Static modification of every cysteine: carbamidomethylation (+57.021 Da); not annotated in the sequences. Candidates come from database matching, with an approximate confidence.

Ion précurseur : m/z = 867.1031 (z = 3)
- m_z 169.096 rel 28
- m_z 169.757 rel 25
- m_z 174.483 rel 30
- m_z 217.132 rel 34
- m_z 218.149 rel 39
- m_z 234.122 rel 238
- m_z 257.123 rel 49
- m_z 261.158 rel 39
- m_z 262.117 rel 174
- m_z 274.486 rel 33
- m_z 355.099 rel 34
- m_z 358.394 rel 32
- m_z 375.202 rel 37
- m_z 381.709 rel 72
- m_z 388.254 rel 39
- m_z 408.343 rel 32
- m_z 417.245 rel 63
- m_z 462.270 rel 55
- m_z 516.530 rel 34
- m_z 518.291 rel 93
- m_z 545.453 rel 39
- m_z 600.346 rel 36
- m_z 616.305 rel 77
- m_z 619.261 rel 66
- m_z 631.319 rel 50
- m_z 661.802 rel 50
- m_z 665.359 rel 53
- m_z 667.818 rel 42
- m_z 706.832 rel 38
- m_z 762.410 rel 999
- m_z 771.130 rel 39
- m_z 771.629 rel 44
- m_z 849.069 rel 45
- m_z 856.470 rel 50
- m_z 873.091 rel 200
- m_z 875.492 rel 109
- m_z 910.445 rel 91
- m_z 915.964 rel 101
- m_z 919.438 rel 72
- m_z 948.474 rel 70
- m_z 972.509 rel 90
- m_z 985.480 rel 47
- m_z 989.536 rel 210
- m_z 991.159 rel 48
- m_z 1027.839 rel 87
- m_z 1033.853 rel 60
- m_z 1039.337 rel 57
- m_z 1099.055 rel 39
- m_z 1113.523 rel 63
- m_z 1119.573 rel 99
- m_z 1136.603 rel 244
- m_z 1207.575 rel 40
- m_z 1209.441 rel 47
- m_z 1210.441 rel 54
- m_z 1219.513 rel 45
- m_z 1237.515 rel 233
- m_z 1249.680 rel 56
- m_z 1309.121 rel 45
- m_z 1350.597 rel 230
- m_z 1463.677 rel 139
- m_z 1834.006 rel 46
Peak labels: y4 = 417.25, y5 = 518.29, y6 = 665.36, y7 = 762.41, y7^2 = 381.71, y8 = 875.49, y9 = 989.54, y10 = 1136.60, y11 = 1249.68, b4 = 462.27, b11 = 1237.52, b11^2 = 619.26, b12 = 1350.60, b13 = 1463.68, b16^2 = 919.44, y9-NH3 = 972.51, y10-NH3 = 1119.57, b11-H2O = 1219.51, internal FN-CO = 234.12, internal LF = 261.16, internal FN = 262.12, internal LFN = 375.20, internal PFTGNV = 616.31
Putative peptide: SKFVESDADEELLFNIPFTGNVK
Conf.: probable
Elemental formula: C118H179N27O39
Calculated monoisotopic mass: 2598.2853 Da
Mass error: +0.8 ppm
Explained intensity: 64%
Cleavages seen: 10 of 22
Species: Homo sapiens
Observed mass: 2598.287 Da
Order taken from the database: S1-V4, E5-E11, G20-K23

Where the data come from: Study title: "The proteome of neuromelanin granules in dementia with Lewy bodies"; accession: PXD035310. The sample was sourced from Homo sapiens. The proteins underwent trypsin digestion. MS2 spectra: HCD, acquired on Orbitrap Fusion Lumos.